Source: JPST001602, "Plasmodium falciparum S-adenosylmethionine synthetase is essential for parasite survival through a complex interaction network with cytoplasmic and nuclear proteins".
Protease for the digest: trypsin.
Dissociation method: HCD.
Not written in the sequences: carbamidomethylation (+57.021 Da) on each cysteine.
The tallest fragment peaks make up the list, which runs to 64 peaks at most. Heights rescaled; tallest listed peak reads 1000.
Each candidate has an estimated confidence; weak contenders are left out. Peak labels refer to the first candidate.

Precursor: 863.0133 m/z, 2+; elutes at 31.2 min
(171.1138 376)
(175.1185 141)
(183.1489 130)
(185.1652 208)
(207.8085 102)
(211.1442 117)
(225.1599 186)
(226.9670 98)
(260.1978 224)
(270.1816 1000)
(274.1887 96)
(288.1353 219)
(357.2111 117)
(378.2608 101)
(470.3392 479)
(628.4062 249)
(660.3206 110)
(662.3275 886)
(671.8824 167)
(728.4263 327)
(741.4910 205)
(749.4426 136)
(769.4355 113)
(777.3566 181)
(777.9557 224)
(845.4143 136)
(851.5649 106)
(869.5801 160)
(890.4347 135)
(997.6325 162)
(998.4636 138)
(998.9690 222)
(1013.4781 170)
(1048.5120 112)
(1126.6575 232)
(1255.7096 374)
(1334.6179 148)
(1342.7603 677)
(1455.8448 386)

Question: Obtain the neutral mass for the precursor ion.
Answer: Mass (neutral) 1724.012 Da, computed as (m/z − 1.00728) × 2.

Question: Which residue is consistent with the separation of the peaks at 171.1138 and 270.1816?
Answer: It works out to 99.0678, which fits valine (V) (residue mass 99.0684).

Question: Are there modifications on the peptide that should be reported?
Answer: None to report.

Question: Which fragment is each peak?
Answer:
260.1978	y2 +LK
470.3392	y4 +PL
628.4062	y6 +GT
741.4910	y7 +L
869.5801	y8 +K
997.6325	y9 +Q
1342.7603	y12 +SEE
671.8824	y12++
1455.8448	y13 +I
728.4263	y13++
777.9557	y14++ +V
171.1138	b2 +GI
270.1816	b3 +V
1255.7096	b12
851.5649	y8-H2O
769.4355	y14-NH3++
183.1489	internal PL-CO
211.1442	internal PL

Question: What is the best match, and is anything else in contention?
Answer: GIVISEEQKLGTPLLK (confidence 99%)

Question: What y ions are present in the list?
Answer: y2, y4, y6, y7, y8, y9, y12, y13 and y14.

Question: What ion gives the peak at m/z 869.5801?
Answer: m/z 869.5801 is identified as y8, representing the last 8 residues (KLGTPLLK), charge 1+.